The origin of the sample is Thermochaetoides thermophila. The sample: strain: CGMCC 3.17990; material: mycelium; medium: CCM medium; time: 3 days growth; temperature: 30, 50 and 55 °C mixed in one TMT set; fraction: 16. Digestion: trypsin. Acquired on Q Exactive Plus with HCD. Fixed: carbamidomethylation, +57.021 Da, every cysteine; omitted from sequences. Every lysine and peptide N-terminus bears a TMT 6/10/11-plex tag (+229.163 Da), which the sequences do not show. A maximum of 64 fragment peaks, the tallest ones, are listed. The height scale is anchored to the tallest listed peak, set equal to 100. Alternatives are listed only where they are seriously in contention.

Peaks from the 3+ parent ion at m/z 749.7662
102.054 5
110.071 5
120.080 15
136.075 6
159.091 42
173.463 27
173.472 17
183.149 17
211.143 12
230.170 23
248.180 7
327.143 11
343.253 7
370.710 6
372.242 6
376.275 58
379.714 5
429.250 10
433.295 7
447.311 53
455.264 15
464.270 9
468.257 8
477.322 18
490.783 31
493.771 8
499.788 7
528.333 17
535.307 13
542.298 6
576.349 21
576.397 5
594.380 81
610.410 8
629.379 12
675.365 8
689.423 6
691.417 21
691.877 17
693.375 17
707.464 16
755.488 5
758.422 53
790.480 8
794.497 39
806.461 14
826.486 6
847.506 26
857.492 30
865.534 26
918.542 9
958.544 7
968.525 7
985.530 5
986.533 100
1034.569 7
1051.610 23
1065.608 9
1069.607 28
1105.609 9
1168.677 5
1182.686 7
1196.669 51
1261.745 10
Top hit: AAGVTEVEPIWASLFAK (near certain)
Modified residues: only the fixed ones | Mass error: +2.3 ppm | Share of listed intensity explained: 61% | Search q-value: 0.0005 | From protein: Large ribosomal subunit protein P1 (CTHT_0063710, G0SEG9) | Residues: 33-49 | Protein's organism: Chaetomium thermophilum | Neutral mass: 2246.277 Da | Order taken from the database: A1-A2, G3-V4, P9-I10
Ion assignments:
- 102.054: E immonium
- 120.080: F immonium
- 159.091: W immonium
- 183.149: int(PI-CO)
- 211.143: int(PI)
- 230.170: tag ion
- 372.242: b2
- 376.275: y1
- 447.311: y2
- 468.257: int(PIWA)
- 528.333: b4
- 594.380: y3
- 629.379: b5
- 707.464: y4
- 758.422: b6
- 794.497: y5
- 857.492: b7
- 865.534: y6
- 958.544: a8
- 968.525: b8-H2O
- 986.533: b8
- 1051.610: y7
- 1168.677: a10
- 1196.669: b10
- 1261.745: y9